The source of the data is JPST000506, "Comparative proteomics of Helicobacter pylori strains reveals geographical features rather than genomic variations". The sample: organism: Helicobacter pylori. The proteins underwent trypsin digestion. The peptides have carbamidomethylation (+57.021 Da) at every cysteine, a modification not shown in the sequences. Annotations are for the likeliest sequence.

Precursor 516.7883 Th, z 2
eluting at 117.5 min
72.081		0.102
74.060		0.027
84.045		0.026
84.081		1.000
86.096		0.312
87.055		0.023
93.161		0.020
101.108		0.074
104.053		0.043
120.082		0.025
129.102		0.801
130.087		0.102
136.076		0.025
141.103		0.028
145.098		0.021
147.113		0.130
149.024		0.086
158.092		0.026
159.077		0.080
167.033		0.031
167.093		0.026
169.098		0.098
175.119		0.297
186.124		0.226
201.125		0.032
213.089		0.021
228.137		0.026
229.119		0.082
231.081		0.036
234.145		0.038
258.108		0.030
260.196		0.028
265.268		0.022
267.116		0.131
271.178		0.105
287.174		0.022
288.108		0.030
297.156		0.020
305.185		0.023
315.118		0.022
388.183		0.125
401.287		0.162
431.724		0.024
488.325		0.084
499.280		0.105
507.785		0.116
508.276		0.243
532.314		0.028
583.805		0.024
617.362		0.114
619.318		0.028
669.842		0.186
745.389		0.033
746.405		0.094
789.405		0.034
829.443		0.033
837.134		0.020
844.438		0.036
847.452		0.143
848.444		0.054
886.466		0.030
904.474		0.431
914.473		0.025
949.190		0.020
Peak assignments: y1 (175.12), y3 (401.29), y5 (617.36), y6 (746.41), y7 (847.45), y8 (904.47), b2 (186.12), b3 (287.17), y1-NH3 (158.09), y2-NH3 (271.18), y7-H2O (829.44), y8-H2O (886.47), b2-NH3 (169.10), a1 (101.11), parent-H2O 2+ (507.79), parent-NH3 2+ (508.28), internal-GT (159.08), internal-SL (201.13), imm. T (74.06), imm. E-H2O (84.05), imm. K-NH3 (84.08), imm. L/I (86.10)
Top hit: KGTEESLLR (confidence 99%)
Chemical formula: C43H77N13O16
Calculated mass: 1031.5611 Da
Explained intensity: 57%
Precursor neutral mass: 1031.562 Da
Order not fixed by the main ion series: E5-S6